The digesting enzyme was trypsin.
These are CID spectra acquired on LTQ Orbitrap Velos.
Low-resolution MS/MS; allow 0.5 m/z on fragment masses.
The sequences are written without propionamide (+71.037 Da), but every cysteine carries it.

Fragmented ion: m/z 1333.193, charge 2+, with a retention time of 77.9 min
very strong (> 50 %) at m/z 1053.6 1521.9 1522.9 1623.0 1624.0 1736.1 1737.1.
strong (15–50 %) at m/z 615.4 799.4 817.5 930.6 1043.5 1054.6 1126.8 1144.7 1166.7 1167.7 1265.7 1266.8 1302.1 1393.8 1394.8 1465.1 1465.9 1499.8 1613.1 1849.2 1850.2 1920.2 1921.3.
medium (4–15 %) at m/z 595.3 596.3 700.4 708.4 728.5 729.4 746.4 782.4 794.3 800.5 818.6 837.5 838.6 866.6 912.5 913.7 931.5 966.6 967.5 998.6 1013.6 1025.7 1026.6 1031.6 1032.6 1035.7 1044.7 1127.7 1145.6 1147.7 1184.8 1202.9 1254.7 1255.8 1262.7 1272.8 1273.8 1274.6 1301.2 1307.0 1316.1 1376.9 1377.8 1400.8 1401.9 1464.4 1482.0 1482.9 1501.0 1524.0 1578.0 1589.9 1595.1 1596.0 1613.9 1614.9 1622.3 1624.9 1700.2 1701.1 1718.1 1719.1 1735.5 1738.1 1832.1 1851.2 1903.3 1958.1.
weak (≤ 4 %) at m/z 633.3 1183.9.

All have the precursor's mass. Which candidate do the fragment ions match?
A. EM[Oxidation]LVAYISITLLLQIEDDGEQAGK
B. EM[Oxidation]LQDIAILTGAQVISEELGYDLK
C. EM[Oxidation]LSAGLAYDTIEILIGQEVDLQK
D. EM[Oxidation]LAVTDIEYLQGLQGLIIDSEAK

Answer: B

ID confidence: fairly confident, 90%
Labelled peaks:
- 615.4: b5-H2O
- 633.3: b5
- 708.4: y6
- 728.5: b6-H2O
- 746.4: b6
- 799.4: b7-H2O
- 817.5: b7
- 818.6: b7 isotope
- 837.5: y7
- 838.6: y7 isotope
- 912.5: b8-H2O
- 930.6: b8
- 931.5: b8 isotope
- 966.6: y8
- 967.5: y8 isotope
- 1025.7: b9-H2O
- 1043.5: b9
- 1044.7: b9 isotope
- 1053.6: y9
- 1054.6: y9 isotope
- 1126.8: b10-H2O
- 1144.7: b10
- 1145.6: b10 isotope
- 1166.7: y10
- 1167.7: y10 isotope
- 1184.8: b11-NH3
- 1254.7: b12-H2O
- 1255.8: b12-NH3
- 1265.7: y11
- 1266.8: y11 isotope
- 1272.8: b12
- 1273.8: b12 isotope
- 1376.9: y12-NH3
- 1377.8: y12-NH3 isotope
- 1393.8: y12
- 1394.8: y12 isotope
- 1400.8: b13
- 1401.9: b13 isotope
- 1482.0: b14-H2O
- 1499.8: b14
- 1501.0: b14 isotope
- 1521.9: y14
- 1522.9: y14 isotope
- 1595.1: b15-H2O
- 1596.0: b15-NH3
- 1613.1: b15
- 1613.9: b15 isotope
- 1623.0: y15
- 1624.0: y15 isotope
- 1718.1: y16-H2O
- 1719.1: y16-NH3
- 1736.1: y16
- 1737.1: y16 isotope
- 1832.1: y17-NH3
- 1849.2: y17
- 1920.2: y18
- 1921.3: y18 isotope
- 1958.1: b18